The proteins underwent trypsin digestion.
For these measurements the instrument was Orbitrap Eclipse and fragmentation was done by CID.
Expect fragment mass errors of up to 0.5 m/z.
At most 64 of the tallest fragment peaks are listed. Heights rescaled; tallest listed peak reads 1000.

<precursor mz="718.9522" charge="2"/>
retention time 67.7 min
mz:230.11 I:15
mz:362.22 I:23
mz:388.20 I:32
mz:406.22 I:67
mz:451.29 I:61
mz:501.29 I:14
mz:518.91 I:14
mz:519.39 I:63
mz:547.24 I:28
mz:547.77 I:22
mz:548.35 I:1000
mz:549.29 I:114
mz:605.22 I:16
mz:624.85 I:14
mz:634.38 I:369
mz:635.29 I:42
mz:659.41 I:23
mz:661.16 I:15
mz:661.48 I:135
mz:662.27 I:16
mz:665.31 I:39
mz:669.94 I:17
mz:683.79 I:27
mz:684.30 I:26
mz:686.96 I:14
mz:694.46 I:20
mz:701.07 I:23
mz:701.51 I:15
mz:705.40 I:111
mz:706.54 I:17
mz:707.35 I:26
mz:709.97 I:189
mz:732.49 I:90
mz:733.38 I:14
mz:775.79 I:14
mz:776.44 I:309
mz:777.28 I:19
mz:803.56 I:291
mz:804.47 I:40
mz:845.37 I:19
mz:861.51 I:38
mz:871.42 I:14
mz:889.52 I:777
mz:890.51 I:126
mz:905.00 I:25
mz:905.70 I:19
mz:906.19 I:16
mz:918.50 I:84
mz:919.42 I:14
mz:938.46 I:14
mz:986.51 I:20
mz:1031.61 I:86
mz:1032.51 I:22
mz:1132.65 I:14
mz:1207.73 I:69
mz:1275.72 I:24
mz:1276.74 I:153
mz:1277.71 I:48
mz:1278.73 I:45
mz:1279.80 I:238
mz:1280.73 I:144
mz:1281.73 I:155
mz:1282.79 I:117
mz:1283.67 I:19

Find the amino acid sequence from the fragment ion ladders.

Precursor (2+) at m/z 718.9522: neutral mass 1435.890 Da.

y fragments, read from the C-terminus, starting with one water and one proton (19.018):
y1 451.29: +432.27 = K(+304.21)
y2 548.35: +97.06 = P
y3 661.48: +113.13 = L/I
y4 732.49: +71.01 = A
y5 803.56: +71.07 = A
y6 918.50: +114.94 = D
y7 1031.61: +113.11 = L/I
Delta mass, final y ion to intact peptide (MH+): 405.29 = T with the terminal +304.21

Beginning at a proton (1.007), read the b ions from the N-terminus:
b1 406.22: +405.21 = T with the terminal +304.21
b2 519.39: +113.17 = L/I
b3 634.38: +114.99 = D
b4 705.40: +71.02 = A
b5 776.44: +71.04 = A
b6 889.52: +113.08 = L/I
How far from the last b ion to MH+ minus water? 529.37 = a gap (could be K(+304.21) + P, in either order)

The matched sequence, (+304.21)-TLDAALPK(+304.21), has a theoretical mass of 1435.890 Da. Note that the steps do not separate L from I.

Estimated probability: 99%
Peak labels:
| m/z | ion |
|---|---|
| 548.35 | y2+ |
| 889.52 | b6+ |
| 634.38 | b3+ |
| 776.44 | b5+ |
| 803.56 | y5+ |
| 709.97 | parent-H2O++ |
| 661.48 | y3+ |
| 890.51 | b6+ isotope |
| 549.29 | y2+ isotope |
| 705.40 | b4+ |
| 732.49 | y4+ |
| 1031.61 | y7+ |
| 918.50 | y6+ |
| 406.22 | b1+ |
| 519.39 | b2+ |
| 451.29 | y1+ |
| 635.29 | b3+ isotope |
| 804.47 | y5+ isotope |
| 861.51 | a6+ |
| 1032.51 | y7+ isotope |
| 777.28 | b5+ isotope |
| 706.54 | b4+ isotope |
| 733.38 | y4+ isotope |
| 919.42 | y6+ isotope |